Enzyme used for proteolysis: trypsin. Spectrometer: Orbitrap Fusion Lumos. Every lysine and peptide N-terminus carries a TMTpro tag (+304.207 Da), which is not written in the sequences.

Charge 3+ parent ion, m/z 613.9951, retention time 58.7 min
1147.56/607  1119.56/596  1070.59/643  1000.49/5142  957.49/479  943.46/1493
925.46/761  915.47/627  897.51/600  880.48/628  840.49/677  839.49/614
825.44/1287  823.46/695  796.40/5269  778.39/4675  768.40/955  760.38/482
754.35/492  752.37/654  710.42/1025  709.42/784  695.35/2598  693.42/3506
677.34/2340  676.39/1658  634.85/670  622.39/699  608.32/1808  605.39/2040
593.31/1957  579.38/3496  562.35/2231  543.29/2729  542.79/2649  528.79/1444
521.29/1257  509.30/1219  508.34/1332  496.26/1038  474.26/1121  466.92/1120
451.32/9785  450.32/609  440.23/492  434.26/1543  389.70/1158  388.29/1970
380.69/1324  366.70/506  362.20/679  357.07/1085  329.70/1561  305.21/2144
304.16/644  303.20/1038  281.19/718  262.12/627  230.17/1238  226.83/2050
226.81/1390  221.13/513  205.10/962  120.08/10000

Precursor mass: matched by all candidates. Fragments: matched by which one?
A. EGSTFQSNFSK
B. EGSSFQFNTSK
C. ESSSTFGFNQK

C - ESSSTFGFNQK. Matching b and y ions: 2 for A, 2 for B and 13 for C.

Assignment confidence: 99%
Matched peaks:
120.08  F immonium
205.10  internal-FG
262.12  internal-FN
305.21  intact tag
434.26  b1
451.32  y1
521.29  b2
562.35  y2-17
579.38  y2
608.32  b3
676.39  y3-17
677.34  b4-18
693.42  y3
695.35  b4
768.40  a5
778.39  b5-18
796.40  b5
823.46  y4-17
840.49  y4
880.48  y5-17
897.51  y5
915.47  a6
925.46  b6-18
943.46  b6
1000.49  b7
1119.56  a8
1147.56  b8